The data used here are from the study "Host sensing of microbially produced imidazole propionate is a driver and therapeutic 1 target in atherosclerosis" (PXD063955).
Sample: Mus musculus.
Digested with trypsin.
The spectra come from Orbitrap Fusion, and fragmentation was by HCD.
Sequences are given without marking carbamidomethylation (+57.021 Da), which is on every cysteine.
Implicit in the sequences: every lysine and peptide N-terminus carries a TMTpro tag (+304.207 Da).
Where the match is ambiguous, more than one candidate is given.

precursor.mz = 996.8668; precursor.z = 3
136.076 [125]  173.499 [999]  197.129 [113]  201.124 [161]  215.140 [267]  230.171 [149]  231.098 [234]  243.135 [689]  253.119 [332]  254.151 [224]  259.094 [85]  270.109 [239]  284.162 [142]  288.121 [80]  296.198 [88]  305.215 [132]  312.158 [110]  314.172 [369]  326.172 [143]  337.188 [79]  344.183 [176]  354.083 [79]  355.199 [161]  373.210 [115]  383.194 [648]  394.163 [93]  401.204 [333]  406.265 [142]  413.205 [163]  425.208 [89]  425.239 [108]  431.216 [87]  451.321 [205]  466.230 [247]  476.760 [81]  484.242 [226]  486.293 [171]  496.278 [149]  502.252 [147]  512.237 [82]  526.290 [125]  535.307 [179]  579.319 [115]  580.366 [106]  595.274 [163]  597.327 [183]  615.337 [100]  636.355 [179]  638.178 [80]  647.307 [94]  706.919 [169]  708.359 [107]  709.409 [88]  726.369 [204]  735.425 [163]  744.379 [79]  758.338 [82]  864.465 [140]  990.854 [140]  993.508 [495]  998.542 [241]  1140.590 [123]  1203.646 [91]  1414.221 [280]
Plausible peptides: {"TETVEEPLEEDEAAKEEK": 0.99}
PTMs: only the fixed ones
Monoisotopic mass: 2987.5644 Da
Error: +4.7 ppm
Explained intensity: 22%
Cleavages seen: 11 of 17
Protein's organism: Mus musculus
Observed mass: 2987.579 Da
Order not shown by the fragments: P7-L8, E9-D11, E12-K15
Annotated peaks: 305.215 [cleaved tag]; 406.265 [b1]; 451.321 [y1]; 535.307 [b2]; 580.366 [y2]; 636.355 [b3]; 706.919 [y7^2]; 709.409 [y3]; 735.425 [b4]; 864.465 [b5]; 990.854 [parent-H2O^3]; 993.508 [b6]; 998.542 [y12^2]; 1140.590 [b15^2]; 1203.646 [b8]